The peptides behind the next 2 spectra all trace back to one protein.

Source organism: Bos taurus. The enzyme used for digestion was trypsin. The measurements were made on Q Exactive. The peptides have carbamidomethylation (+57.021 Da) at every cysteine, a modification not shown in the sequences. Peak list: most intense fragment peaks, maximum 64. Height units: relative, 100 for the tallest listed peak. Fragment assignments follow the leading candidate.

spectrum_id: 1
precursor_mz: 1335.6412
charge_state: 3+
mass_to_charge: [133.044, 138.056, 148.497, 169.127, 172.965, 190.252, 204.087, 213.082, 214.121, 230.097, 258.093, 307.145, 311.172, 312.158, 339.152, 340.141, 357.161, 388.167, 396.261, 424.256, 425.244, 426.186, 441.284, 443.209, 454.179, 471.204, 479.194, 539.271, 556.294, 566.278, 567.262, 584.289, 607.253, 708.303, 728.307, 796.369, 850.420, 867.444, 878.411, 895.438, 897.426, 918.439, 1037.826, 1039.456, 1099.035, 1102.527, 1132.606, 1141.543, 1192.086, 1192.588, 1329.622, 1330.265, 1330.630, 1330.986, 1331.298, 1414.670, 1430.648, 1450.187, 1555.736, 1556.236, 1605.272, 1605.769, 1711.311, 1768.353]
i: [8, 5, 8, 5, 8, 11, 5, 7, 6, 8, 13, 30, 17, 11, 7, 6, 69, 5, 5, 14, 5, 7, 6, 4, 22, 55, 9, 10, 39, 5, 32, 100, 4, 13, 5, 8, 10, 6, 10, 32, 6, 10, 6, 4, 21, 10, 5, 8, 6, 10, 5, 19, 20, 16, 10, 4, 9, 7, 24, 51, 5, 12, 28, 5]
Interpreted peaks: 307.145 = y2; 479.194 = y4; 607.253 = y5; 708.303 = y6; 918.439 = y8; 1102.527 = y10; 1430.648 = y13; 850.420 = y15(2+); 1099.035 = y19(2+); 1192.086 = y21(2+); 1329.622 = y23(2+); 1414.670 = y25(2+); 1450.187 = y26(2+); 1555.736 = y28(2+); 1605.272 = y29(2+); 1711.311 = y31(2+); 258.093 = b2; 357.161 = b3; 471.204 = b4; 584.289 = b5; 796.369 = b7; 895.438 = b8; 339.152 = b3-18; 454.179 = b4-17; 566.278 = b5-18; 567.262 = b5-17; 878.411 = b8-17; 133.044 = a1; 230.097 = a2; 443.209 = a4; 556.294 = a5; 867.444 = a8; 214.121 = int VN; 311.172 = int PVN; 312.158 = int PDV; 424.256 = int PVNL; 425.244 = int LPDV; 426.186 = int PCAP; 1192.588 = y21(2+) iso1; 1556.236 = y28(2+) iso1; 1605.769 = y29(2+) iso1
Call: CPVNLPDVPNAGLCDSVPVWDRLPCAPSPITQGDCK
Match confidence: 99%
Other contenders: none close

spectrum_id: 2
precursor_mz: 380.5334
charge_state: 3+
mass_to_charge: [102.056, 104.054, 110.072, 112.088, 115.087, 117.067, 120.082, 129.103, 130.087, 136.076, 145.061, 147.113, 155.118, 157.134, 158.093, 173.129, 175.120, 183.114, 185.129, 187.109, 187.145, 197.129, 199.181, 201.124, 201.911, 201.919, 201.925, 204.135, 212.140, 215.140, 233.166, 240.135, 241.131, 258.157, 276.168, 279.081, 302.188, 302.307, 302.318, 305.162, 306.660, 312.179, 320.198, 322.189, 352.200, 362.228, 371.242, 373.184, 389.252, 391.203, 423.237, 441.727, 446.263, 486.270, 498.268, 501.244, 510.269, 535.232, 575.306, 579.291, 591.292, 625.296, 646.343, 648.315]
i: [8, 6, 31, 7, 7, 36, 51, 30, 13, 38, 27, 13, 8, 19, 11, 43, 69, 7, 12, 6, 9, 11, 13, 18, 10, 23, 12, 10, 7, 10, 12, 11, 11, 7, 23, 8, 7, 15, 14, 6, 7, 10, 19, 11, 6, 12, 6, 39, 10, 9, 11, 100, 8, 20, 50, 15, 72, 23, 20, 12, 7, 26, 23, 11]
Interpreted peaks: 175.120 = y1; 322.189 = y2; 423.237 = y3; 510.269 = y4; 625.296 = y5; 391.203 = y6(2+); 441.727 = y7(2+); 498.268 = y8(2+); 145.061 = b2; 158.093 = y1-17; 305.162 = y2-17; 240.135 = b3-18; 306.660 = b6-18(2+); 117.067 = a2; 173.129 = int SI-28; 183.114 = int SI-18; 187.145 = int IT-28; 197.129 = int IT-18; 201.124 = int SI; 215.140 = int IT; 258.157 = int TR; 371.242 = int ITR; 373.184 = int TRD; 486.270 = int ITRD; 112.088 = imm(R-17); 120.082 = imm(F)
Call: GSITRDSTFR
Match confidence: 99%
Other contenders: none close

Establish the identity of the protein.
Zona pellucida sperm-binding protein 4 (ZP4, Q9BH11).

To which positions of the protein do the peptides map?
CPVNLPDVPNAGLCDSVPVWDRLPCAPSPITQGDCK (130-165), GSITRDSTFR (271-280).

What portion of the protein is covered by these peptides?
46 out of 534 residues (9%).